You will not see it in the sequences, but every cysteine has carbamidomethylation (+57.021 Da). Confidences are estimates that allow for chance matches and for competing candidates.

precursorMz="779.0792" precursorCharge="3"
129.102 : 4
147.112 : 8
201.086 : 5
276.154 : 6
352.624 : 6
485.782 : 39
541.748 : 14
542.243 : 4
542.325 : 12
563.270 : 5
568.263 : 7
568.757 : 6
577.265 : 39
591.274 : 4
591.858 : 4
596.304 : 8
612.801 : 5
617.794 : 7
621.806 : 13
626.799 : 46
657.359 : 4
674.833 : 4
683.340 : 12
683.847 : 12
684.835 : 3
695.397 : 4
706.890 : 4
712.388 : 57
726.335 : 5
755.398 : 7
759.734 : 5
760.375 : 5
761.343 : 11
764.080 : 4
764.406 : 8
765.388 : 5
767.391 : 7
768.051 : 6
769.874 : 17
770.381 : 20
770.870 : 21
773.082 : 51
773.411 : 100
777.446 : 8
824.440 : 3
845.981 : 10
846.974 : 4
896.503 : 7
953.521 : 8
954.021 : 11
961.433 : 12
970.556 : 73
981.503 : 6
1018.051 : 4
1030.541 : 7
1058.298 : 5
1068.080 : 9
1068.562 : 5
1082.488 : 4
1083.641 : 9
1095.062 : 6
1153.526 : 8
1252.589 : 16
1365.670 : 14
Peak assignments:
y1-H2O: 129.10
y1: 147.11
b2: 201.09
y2: 276.15
y8²⁺: 485.78
b10²⁺: 541.75
y9²⁺: 542.33
b11-H2O²⁺: 568.26
b11-NH3²⁺: 568.76
b11²⁺: 577.27
y10²⁺: 591.86
b12-H2O²⁺: 617.79
b12²⁺: 626.80
b13-NH3²⁺: 674.83
b13²⁺: 683.34
b13²⁺+i: 683.85
y19³⁺: 712.39
y20³⁺: 755.40
prec-H2O³⁺: 773.08
prec-NH3³⁺: 773.41
y14²⁺: 777.45
y15²⁺: 845.98
y16²⁺: 896.50
y17²⁺: 953.52
y17²⁺+i: 954.02
y8: 970.56
b19²⁺: 1030.54
y19²⁺: 1068.08
b10: 1082.49
y9: 1083.64
b20²⁺: 1095.06
b11: 1153.53
b12: 1252.59
b13: 1365.67
Candidate: AETQNTHSNVAVIPEKQLVEK
Conf.: firm
Mods: none; Molecular formula: C100H167N29O35; Mass error: -0.9 ppm; Explained intensity: 75%; Cleavages seen: 12 of 20; Order not shown by the fragments: T3-Q4, S8-V10, P14-V19

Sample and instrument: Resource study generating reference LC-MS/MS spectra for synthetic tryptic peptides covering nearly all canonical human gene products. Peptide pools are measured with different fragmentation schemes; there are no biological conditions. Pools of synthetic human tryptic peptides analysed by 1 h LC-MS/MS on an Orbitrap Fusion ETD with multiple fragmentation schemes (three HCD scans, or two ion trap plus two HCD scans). Method used for fragmentation: HCD. Source: synthetic peptides.